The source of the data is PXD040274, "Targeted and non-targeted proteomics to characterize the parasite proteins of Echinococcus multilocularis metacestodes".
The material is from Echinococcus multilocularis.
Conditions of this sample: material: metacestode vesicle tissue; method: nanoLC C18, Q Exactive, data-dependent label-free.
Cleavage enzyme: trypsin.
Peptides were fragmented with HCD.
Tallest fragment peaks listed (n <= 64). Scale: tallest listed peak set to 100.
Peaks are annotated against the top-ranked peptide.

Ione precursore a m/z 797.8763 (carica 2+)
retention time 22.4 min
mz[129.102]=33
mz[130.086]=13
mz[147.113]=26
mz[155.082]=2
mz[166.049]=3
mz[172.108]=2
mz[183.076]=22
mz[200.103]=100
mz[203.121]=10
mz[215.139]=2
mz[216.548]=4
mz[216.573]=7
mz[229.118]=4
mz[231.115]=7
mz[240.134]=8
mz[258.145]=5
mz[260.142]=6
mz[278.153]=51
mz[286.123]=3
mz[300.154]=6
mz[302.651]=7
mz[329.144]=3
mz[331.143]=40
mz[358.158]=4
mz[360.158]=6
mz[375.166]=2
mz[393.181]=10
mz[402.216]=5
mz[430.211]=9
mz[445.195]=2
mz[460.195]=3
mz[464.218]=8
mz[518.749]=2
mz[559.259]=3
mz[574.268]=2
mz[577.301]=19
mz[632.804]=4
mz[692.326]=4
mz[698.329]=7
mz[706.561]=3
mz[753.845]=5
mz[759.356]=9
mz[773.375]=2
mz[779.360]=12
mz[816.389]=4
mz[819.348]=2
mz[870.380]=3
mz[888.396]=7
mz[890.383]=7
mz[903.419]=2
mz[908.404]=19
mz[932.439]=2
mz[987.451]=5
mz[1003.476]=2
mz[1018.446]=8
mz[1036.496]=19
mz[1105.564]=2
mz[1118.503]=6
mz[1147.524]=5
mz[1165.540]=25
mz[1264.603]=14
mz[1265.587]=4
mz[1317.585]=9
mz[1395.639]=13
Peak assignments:
| m/z | ion |
|---|---|
| 147.113 | y1 +K |
| 278.153 | y2 +M |
| 393.181 | y3 +D |
| 464.218 | y4 +A |
| 577.301 | y5 +L |
| 692.326 | y6 +D |
| 779.360 | y7 +S |
| 908.404 | y8 +E |
| 1036.496 | y9 +K |
| 518.749 | y9 2+ |
| 1165.540 | y10 +E |
| 1264.603 | y11 +V |
| 632.804 | y11 2+ |
| 1395.639 | y12 +M |
| 698.329 | y12 2+ |
| 200.103 | b2 +AQ |
| 331.143 | b3 +M |
| 430.211 | b4 +V |
| 559.259 | b5 +E |
| 816.389 | b7 +KE |
| 903.419 | b8 +S |
| 1018.446 | b9 +D |
| 1317.585 | b12 +LAD |
| 129.102 | y1-H2O |
| 130.086 | y1-NH3 |
| 260.142 | y2-H2O |
| 375.166 | y3-H2O |
| 890.383 | y8-H2O |
| 1147.524 | y10-H2O |
| 574.268 | y10-H2O 2+ |
| 753.845 | y13-NH3 2+ |
| 183.076 | b2-NH3 |
| 172.108 | a2 |
| 402.216 | a4 |
| 203.121 | internal MV-CO |
| 229.118 | internal VE |
| 231.115 | internal MV |
| 240.134 | internal EK-H2O |
| 258.145 | internal EK |
| 300.154 | internal DLA |
| 360.158 | internal MVE |
| 445.195 | internal ESDL |
Best candidate: AQMVEKESDLADMK (high)
Mods: none | Molecular formula: C65H111N17O25S2 | Monoisotopic mass: 1593.7378 Da | Error: +0.1 ppm | Share of listed intensity explained: 87% | Bonds covered: 12 of 13 | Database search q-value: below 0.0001 | Stretches of unproven order: A1-Q2